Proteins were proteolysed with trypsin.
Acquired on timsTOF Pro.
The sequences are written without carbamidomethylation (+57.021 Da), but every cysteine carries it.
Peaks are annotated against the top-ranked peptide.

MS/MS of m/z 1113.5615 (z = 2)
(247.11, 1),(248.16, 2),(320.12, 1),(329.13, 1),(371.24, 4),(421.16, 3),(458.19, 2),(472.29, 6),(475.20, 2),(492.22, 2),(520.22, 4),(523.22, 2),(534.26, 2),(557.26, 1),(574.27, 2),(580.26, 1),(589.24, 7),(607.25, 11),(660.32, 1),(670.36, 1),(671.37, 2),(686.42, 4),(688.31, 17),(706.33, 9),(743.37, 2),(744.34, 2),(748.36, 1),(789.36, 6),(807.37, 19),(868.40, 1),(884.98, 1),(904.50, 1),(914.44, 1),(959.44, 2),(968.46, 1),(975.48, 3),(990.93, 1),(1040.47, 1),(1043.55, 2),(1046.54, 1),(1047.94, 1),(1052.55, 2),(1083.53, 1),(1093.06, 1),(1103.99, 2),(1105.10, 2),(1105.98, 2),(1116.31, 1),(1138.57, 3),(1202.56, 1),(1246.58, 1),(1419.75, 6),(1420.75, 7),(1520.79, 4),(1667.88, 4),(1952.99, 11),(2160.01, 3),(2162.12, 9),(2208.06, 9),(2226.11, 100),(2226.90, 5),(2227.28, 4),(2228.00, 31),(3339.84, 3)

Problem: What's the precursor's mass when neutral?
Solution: By the relation M = (m/z − 1.00728) × 2, M is 2225.108 Da.

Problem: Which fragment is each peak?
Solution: y3 (371.24); b3 (421.16); y4 (472.29); b4 (520.22); b5-H2O (589.24); b5 (607.25); y6 (686.42); b6-H2O (688.31); b6 (706.33); b7-CH4SO (743.37); b7-H2O (789.36); b7 (807.37); y10 (1138.57); y13 (1419.75); y13 isotope (1420.75); y14 (1520.79); y18 (1952.99); prec (2226.11)

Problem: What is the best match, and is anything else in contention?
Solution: CIM[Oxidation]VSVTPALSSDYTLTPVR
Certainty: confident, 99%

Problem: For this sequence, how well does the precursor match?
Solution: The m/z should be 1113.5609 in theory, so the error is +0.6 ppm.

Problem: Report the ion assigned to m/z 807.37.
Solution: What appears at m/z 807.37 is b7, namely the first 7 residues (CIMVSVT), charge 1+.

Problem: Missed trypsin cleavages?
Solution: No.